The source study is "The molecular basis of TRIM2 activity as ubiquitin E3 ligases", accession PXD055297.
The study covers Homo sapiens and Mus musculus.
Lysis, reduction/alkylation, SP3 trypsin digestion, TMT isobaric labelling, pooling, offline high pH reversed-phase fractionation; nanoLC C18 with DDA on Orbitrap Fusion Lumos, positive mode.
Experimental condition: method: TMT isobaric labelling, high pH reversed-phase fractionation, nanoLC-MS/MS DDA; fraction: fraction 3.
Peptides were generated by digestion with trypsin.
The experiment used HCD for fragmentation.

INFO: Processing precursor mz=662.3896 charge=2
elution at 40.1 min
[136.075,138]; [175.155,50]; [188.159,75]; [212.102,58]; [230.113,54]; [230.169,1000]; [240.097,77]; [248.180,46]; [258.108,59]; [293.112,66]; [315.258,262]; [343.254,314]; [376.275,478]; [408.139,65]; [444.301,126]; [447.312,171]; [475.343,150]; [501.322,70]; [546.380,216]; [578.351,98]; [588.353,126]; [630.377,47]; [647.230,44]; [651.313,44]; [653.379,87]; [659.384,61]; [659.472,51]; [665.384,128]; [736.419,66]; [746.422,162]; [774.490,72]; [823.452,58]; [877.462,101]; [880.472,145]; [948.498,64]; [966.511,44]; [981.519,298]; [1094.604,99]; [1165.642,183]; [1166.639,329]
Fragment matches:
| m/z | ion |
|---|---|
| 376.275 | y1 +K[TMT6plex] |
| 447.312 | y2 +A |
| 578.351 | y3 +M |
| 665.384 | y4 +S |
| 736.419 | y5 +A |
| 823.452 | y6 +S |
| 880.472 | y7 +G |
| 981.519 | y8 +T |
| 343.254 | b1 +[TMT6plex]-L |
| 444.301 | b2 +T |
| 501.322 | b3 +G |
| 588.353 | b4 +S |
| 659.384 | b5 +A |
| 746.422 | b6 +S |
| 877.462 | b7 +M |
| 948.498 | b8 +A |
| 315.258 | a1 |
| 653.379 | precursor-H2O++ |
| 230.169 | cleaved tag |
Suggested sequence: [TMT6plex]-LTGSASMAK[TMT6plex]
Match confidence: confident
Precursor error: +1.0 ppm; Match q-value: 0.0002; Species: Mus musculus; Precursor neutral mass: 1322.765 Da